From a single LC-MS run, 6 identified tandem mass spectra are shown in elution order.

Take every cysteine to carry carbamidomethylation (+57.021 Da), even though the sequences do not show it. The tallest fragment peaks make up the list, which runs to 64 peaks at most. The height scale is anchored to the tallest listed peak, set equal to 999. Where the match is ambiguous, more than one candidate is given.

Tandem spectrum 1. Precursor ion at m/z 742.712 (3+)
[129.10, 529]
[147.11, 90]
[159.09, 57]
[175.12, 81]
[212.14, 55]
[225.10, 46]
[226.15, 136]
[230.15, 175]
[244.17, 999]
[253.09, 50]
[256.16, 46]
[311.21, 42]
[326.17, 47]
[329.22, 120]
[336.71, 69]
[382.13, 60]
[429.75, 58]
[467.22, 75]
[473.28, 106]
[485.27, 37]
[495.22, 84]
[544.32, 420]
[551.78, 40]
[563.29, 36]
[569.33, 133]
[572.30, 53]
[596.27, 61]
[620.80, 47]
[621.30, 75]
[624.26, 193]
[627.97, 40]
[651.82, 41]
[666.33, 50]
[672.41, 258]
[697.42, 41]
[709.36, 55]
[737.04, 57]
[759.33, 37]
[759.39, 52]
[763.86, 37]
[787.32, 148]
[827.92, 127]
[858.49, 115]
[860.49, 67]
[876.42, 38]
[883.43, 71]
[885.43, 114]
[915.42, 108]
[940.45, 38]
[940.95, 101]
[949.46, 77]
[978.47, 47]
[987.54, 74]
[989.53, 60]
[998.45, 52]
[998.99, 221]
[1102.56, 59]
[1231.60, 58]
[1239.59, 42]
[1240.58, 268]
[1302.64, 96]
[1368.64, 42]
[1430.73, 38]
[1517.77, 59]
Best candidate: TKVQDHSKAEDEWKAQVAR
ID confidence: 99%
Assignments: 159.09 -> Imm-W, 175.12 -> y1, 212.14 -> b2-H2O, 225.10 -> HS internal, 230.15 -> b2, 253.09 -> DH internal, 311.21 -> b3-H2O, 329.22 -> b3, 336.71 -> y6 2+, 429.75 -> y7 2+, 473.28 -> y4, 485.27 -> y8-H2O 2+, 544.32 -> y5, 551.78 -> y9 2+, 572.30 -> b5, 651.82 -> y11 2+, 666.33 -> y17 3+, 672.41 -> y6, 709.36 -> b6, 737.04 -> parent-NH3 3+, 759.39 -> y13 2+, 827.92 -> y14 2+, 858.49 -> y7, 876.42 -> y15-H2O 2+, 885.43 -> y15 2+, 940.45 -> y16-H2O 2+, 940.95 -> y16-NH3 2+, 949.46 -> y16 2+, 987.54 -> y8, 998.99 -> y17 2+, 1102.56 -> y9, 1231.60 -> y10, 1239.59 -> b11, 1302.64 -> y11, 1368.64 -> b12, 1430.73 -> y12, 1517.77 -> y13

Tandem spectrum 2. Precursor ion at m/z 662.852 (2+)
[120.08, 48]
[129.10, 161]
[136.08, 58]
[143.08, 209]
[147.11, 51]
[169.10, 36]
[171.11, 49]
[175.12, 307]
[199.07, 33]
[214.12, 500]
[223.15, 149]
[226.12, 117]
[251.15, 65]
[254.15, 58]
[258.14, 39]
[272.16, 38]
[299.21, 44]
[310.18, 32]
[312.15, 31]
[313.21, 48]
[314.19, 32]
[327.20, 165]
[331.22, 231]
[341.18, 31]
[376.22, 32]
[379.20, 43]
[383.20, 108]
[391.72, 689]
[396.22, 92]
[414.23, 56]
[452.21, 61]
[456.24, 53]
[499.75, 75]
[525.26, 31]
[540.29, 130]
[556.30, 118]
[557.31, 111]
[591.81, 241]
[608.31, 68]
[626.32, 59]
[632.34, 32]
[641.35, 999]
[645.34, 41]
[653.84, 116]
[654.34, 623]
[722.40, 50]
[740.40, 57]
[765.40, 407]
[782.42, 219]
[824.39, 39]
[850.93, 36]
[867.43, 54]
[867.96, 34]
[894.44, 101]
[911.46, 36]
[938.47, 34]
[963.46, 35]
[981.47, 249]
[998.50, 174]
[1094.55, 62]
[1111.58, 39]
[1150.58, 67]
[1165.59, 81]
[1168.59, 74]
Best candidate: (+43.01)-VALSEPQPERR
ID confidence: 99%
Assignments: 143.08 -> b1, 175.12 -> y1, 214.12 -> b2, 226.12 -> PQ internal, 254.15 -> ALS-H2O internal, 272.16 -> ALS internal, 299.21 -> a3, 313.21 -> y2-H2O, 314.19 -> y2-NH3, 327.20 -> b3, 331.22 -> y2, 383.20 -> y6-NH3 2+, 391.72 -> y6 2+, 396.22 -> b4-H2O, 414.23 -> b4, 452.21 -> EPQP internal, 456.24 -> y7 2+, 499.75 -> y8 2+, 525.26 -> b5-H2O, 540.29 -> y4-NH3, 556.30 -> y9 2+, 557.31 -> y4, 591.81 -> y10 2+, 608.31 -> PQPER internal, 653.84 -> parent-H2O 2+, 654.34 -> parent-NH3 2+, 765.40 -> y6-NH3, 782.42 -> y6, 894.44 -> y7-NH3, 911.46 -> y7, 981.47 -> y8-NH3, 998.50 -> y8, 1094.55 -> y9-NH3, 1111.58 -> y9, 1150.58 -> b10, 1165.59 -> y10-NH3

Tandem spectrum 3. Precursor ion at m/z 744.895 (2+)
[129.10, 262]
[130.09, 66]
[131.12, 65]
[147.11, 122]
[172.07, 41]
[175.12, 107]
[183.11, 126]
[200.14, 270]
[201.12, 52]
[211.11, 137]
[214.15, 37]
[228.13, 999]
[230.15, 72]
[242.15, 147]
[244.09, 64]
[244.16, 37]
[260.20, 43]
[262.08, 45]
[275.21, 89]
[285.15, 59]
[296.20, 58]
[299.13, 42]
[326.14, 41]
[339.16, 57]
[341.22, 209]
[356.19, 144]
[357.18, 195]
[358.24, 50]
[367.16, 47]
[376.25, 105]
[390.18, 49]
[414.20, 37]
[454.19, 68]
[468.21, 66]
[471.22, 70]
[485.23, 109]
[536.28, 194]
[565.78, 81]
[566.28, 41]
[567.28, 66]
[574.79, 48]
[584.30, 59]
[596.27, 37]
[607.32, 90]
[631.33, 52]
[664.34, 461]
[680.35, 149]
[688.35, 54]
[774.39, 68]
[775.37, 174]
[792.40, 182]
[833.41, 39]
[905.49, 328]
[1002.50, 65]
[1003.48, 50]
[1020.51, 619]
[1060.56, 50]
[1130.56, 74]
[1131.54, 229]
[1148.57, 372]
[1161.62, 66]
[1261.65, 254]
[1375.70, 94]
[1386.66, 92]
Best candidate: INLQDLQGACTKK
ID confidence: 99%
Assignments: 129.10 -> y1-H2O, 130.09 -> y1-NH3, 147.11 -> y1, 200.14 -> a2, 211.11 -> b2-NH3, 214.15 -> LQ-CO internal, 228.13 -> b2, 230.15 -> TK internal, 242.15 -> LQ internal, 244.09 -> QD internal, 262.08 -> CT internal, 275.21 -> y2, 341.22 -> b3, 356.19 -> NLQ internal, 357.18 -> LQD internal, 358.24 -> y3-H2O, 376.25 -> y3, 390.18 -> CTK internal, 414.20 -> DLQG internal, 471.22 -> NLQD internal, 485.23 -> QDLQ internal, 536.28 -> y4, 565.78 -> y10-H2O 2+, 566.28 -> y10-NH3 2+, 567.28 -> b5-NH3, 574.79 -> y10 2+, 584.30 -> b5, 607.32 -> y5, 631.33 -> y11 2+, 664.34 -> y6, 680.35 -> b6-NH3, 688.35 -> y12 2+, 774.39 -> y7-H2O, 775.37 -> y7-NH3, 792.40 -> y7, 905.49 -> y8, 1002.50 -> y9-H2O, 1003.48 -> y9-NH3, 1020.51 -> y9, 1130.56 -> y10-H2O, 1131.54 -> y10-NH3, 1148.57 -> y10, 1261.65 -> y11, 1375.70 -> y12

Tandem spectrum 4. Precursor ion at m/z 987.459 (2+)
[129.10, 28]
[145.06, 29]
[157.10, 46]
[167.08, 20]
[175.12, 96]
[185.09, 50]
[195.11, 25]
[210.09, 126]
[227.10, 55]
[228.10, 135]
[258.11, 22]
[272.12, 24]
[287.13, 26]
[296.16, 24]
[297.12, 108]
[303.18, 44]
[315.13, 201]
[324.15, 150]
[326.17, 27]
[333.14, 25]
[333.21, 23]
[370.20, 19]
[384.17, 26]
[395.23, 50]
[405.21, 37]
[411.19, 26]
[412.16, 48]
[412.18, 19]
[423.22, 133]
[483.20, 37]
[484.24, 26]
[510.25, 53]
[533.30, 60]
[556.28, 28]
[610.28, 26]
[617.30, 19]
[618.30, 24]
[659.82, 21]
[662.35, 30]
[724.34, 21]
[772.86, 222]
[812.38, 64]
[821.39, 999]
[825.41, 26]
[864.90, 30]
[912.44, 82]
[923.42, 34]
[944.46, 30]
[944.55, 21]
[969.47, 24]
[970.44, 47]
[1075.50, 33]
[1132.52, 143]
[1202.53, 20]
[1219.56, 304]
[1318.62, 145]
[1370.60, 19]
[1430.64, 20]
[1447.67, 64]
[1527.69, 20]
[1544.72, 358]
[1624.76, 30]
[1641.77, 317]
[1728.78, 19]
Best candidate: (+43.01)-TTSPPEVSGYSYEKTER
ID confidence: 99%
Assignments: 145.06 -> b1, 157.10 -> SP-CO internal, 167.08 -> SP-H2O internal, 175.12 -> y1, 185.09 -> SP internal, 195.11 -> PP internal, 227.10 -> PE internal, 228.10 -> b2-H2O, 287.13 -> y2-NH3, 315.13 -> b3-H2O, 324.15 -> PPE internal, 326.17 -> PEV internal, 333.14 -> b3, 405.21 -> y3, 411.19 -> SPPE internal, 412.18 -> b4-H2O, 423.22 -> PPEV internal, 510.25 -> PPEVS internal, 533.30 -> y4, 610.28 -> y10 2+, 659.82 -> y11 2+, 662.35 -> y5, 724.34 -> y12 2+, 772.86 -> y13 2+, 812.38 -> y14-H2O 2+, 821.39 -> y14 2+, 825.41 -> y6, 864.90 -> y15 2+, 912.44 -> y7, 1075.50 -> y8, 1132.52 -> y9, 1202.53 -> y10-NH3, 1219.56 -> y10, 1318.62 -> y11, 1430.64 -> y12-NH3, 1447.67 -> y12, 1527.69 -> y13-NH3, 1544.72 -> y13, 1641.77 -> y14

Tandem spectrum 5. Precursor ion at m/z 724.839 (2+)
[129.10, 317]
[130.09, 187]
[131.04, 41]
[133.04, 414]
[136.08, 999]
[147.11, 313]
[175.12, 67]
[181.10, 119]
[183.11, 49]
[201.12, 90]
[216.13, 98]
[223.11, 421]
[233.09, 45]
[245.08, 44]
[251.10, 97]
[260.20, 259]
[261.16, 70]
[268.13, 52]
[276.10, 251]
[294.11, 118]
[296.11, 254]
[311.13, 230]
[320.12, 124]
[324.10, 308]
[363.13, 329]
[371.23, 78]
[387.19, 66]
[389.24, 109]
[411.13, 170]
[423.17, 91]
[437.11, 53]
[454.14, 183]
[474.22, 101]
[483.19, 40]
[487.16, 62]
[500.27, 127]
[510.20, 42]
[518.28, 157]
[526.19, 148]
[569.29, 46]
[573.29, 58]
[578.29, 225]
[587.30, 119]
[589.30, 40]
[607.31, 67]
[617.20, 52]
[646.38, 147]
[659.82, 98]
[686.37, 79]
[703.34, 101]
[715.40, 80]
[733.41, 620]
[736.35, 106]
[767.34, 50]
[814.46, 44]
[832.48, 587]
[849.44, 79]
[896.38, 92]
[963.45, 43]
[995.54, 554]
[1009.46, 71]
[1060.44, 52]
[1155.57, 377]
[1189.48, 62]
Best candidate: (+43.01)-SYCYVSKEELK
ID confidence: 99%
Assignments: 129.10 -> y1-H2O, 130.09 -> y1-NH3, 131.04 -> b1, 133.04 -> Imm-C(cam), 136.08 -> Imm-Y, 147.11 -> y1, 216.13 -> SK internal, 260.20 -> y2, 276.10 -> b2-H2O, 294.11 -> b2, 296.11 -> YC-CO internal, 324.10 -> YC internal, 371.23 -> y3-H2O, 387.19 -> KEE internal, 389.24 -> y3, 423.17 -> CYV internal, 454.14 -> b3, 474.22 -> SKEE internal, 487.16 -> YCY internal, 500.27 -> y4-H2O, 510.20 -> CYVS internal, 518.28 -> y4, 578.29 -> y9 2+, 617.20 -> b4, 646.38 -> y5, 659.82 -> y10 2+, 715.40 -> y6-H2O, 733.41 -> y6, 814.46 -> y7-H2O, 832.48 -> y7, 995.54 -> y8, 1060.44 -> b8, 1155.57 -> y9, 1189.48 -> b9

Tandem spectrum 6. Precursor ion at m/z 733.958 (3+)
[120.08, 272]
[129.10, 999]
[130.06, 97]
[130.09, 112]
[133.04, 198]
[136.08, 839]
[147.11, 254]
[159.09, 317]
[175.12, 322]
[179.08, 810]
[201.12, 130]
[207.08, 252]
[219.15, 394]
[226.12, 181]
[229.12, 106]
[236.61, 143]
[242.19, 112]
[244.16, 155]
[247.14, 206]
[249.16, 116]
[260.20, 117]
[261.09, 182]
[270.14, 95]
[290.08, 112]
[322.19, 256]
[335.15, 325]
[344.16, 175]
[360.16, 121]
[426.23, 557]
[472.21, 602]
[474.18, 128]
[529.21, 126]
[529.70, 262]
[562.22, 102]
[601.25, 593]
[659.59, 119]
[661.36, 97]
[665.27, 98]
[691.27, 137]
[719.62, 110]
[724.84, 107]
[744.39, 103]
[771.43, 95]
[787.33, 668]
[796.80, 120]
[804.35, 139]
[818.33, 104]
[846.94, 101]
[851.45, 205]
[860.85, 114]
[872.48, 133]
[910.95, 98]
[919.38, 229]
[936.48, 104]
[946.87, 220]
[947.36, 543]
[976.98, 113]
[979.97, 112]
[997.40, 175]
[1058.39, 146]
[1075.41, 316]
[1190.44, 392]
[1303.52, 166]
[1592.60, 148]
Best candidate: (+43.01)-YTGDKCELDQCWEHCR
ID confidence: 99%
Assignments: 133.04 -> Imm-C(cam), 136.08 -> Imm-Y, 159.09 -> Imm-W, 175.12 -> y1, 179.08 -> a1, 201.12 -> LD-CO internal, 207.08 -> b1, 229.12 -> LD internal, 236.61 -> y3 2+, 290.08 -> CE internal, 335.15 -> y2, 472.21 -> y3, 474.18 -> y6 2+, 529.21 -> y7-H2O 2+, 529.70 -> y7-NH3 2+, 601.25 -> y4, 665.27 -> y15 3+, 787.33 -> y5, 796.80 -> y11 2+, 860.85 -> y12 2+, 946.87 -> y14 2+, 947.36 -> y6, 997.40 -> y15 2+, 1058.39 -> y7-NH3, 1075.41 -> y7, 1190.44 -> y8, 1303.52 -> y9, 1592.60 -> y11

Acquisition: The sample under study is from Homo sapiens. Sample conditions: clinical group: histologically normal; time: fetal; material: testis; extract: basic reversed-phase peptide fractionation; method: basic reversed-phase fractionation, LTQ Orbitrap Elite; fraction: 10. The proteins were cleaved with trypsin. Ion dissociation was performed by HCD.